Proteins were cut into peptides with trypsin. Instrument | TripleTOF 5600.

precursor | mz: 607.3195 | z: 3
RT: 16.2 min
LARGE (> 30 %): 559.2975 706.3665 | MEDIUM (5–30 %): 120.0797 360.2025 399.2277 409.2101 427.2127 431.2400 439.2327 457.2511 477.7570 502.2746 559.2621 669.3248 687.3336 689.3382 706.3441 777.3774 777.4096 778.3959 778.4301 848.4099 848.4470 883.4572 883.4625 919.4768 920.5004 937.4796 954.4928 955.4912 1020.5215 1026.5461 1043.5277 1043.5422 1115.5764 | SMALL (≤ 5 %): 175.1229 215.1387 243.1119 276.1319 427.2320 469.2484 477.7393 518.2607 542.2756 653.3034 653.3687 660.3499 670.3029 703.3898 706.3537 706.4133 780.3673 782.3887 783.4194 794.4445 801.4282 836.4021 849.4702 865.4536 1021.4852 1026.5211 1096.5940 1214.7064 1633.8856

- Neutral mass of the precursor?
  M = (m/z − 1.00728) × 3 = 1818.937 Da.

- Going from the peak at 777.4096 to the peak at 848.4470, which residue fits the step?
  A difference of 71.0374 is observed; it matches alanine (A), residue mass 71.0371.

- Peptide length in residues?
  Residue count: 18.

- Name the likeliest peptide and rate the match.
  ETTINQLTAAAFGAAGQR
Confidence in the match: 99%
Other possibilities: none close

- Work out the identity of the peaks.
  360.2025  y3
431.2400  y4
502.2746  y5
559.2975  y6
706.3665  y7
777.4096  y8
848.4470  y9
919.4768  y10
1020.5215  y11
687.3336  b6
1043.5422  b10
542.2756  y6-NH3
689.3382  y7-NH3
427.2127  b4-H2O
669.3248  b6-H2O
670.3029  b6-NH3
883.4572  b8-H2O
954.4928  b9-H2O
955.4912  b9-NH3
1026.5211  b10-NH3
215.1387  int(TI)
243.1119  int(NQ)
120.0797  imm F

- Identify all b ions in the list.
  b6 and b10.

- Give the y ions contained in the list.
  y3, y4, y5, y6, y7, y8, y9, y10 and y11.